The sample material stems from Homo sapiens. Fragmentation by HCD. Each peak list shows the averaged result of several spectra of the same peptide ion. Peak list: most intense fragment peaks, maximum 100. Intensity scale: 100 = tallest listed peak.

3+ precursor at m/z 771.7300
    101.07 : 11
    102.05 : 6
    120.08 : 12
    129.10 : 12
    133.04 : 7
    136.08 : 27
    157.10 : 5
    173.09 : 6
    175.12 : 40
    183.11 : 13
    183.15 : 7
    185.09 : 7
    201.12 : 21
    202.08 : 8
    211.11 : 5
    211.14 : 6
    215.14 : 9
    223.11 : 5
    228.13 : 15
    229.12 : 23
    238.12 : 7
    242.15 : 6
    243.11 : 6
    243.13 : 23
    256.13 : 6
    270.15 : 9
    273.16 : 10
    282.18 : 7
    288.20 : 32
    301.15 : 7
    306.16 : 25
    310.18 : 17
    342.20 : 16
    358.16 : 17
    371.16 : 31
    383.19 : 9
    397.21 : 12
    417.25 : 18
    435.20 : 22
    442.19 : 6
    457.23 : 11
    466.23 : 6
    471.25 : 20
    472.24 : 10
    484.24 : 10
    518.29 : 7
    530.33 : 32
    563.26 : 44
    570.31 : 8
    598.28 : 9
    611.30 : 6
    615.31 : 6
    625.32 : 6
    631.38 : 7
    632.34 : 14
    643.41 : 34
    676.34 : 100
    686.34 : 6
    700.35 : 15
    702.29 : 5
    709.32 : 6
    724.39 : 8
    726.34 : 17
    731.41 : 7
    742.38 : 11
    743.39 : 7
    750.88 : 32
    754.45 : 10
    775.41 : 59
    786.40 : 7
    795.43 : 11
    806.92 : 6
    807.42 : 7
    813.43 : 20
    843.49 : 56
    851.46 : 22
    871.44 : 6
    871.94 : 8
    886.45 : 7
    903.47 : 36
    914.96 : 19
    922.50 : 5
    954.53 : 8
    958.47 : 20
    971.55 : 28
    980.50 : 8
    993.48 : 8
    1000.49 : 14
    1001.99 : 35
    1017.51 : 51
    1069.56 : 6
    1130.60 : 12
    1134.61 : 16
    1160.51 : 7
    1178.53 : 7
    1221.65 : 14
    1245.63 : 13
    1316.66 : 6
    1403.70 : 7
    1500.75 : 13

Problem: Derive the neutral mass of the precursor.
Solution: 2312.168 Da. Working: subtract the proton mass 1.00728 from the m/z, then multiply by 3.

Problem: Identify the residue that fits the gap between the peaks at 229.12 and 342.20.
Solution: Here the gap is 113.08, a match for leucine or isoleucine (L/I) with its residue mass of 113.08.

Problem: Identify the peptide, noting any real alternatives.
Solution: LDIEVTAAPSADLNQVLQEMR
Confidence: 99%
Next best: none

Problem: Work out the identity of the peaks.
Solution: 101.07 is Q immonium, 102.05 is E immonium, 157.10 is internal-PS-CO, 173.09 is internal-TA, 175.12 is y1, 185.09 is internal-PS, 201.12 is a2, 211.11 is b2-H2O, 215.14 is internal-IE-CO, 228.13 is internal-LN, 229.12 is b2, 238.12 is internal-APS-H2O, 242.15 is internal-LQ, 243.11 is internal-NQ, 243.13 is internal-IE, 256.13 is internal-APS, 306.16 is y2, 342.20 is b3, 358.16 is internal-DIE, 371.16 is internal-PSAD, 435.20 is y3, 457.23 is internal-DIEV, 471.25 is b4, 472.24 is b4 iso1, 484.24 is internal-PSADL, 563.26 is y4, 570.31 is b5, 598.28 is internal-PSADLN, 676.34 is y5, 724.39 is b7-H2O, 750.88 is y13 2+, 775.41 is y6, 786.40 is y14 2+, 795.43 is b8-H2O, 813.43 is b8, 886.45 is y7-NH3, 903.47 is y7, 1000.49 is y8-NH3, 1017.51 is y8, 1130.60 is y9, 1245.63 is y10, 1316.66 is y11, 1403.70 is y12, 1500.75 is y13

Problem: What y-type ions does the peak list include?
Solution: y1, y2, y3, y4, y5, y6, y7, y8, y9, y10, y11, y12, y13 and y14.

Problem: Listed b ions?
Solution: b2, b3, b4, b5 and b8.

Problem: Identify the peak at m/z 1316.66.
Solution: The identity of the m/z 1316.66 peak is y11: the last 11 residues (ADLNQVLQEMR), charge 1+.

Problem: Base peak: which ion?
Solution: Identity of m/z 676.34: y5 - the last 5 residues (LQEMR), charge 1+.